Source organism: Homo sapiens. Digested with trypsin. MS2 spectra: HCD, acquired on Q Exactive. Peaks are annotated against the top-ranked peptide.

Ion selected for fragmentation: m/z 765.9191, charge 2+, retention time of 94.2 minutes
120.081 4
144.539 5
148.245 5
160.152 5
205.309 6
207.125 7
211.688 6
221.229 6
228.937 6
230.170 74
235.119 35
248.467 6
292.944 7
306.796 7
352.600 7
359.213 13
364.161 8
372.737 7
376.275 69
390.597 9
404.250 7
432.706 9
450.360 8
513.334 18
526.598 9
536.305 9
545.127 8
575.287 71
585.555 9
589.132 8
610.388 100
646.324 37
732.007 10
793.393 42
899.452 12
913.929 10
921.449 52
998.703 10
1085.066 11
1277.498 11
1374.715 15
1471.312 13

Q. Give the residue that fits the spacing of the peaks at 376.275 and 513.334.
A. The match is histidine (H): gap 137.059, residue mass 137.059.

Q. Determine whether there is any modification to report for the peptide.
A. Yes, a TMT 6/10/11-plex tag on the N-terminus and a TMT 6/10/11-plex tag on K9.

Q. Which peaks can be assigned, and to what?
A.
120.081	immonium F
207.125	int. PH-28
230.170	cleaved tag
235.119	int. PH
359.213	b1
376.275	y1
513.334	y2
575.287	b3
610.388	y3
646.324	b4
793.393	b5
921.449	b6

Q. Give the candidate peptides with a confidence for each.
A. {"[+229.1629]-ETDAFQPHK[+229.1629]": 0.99}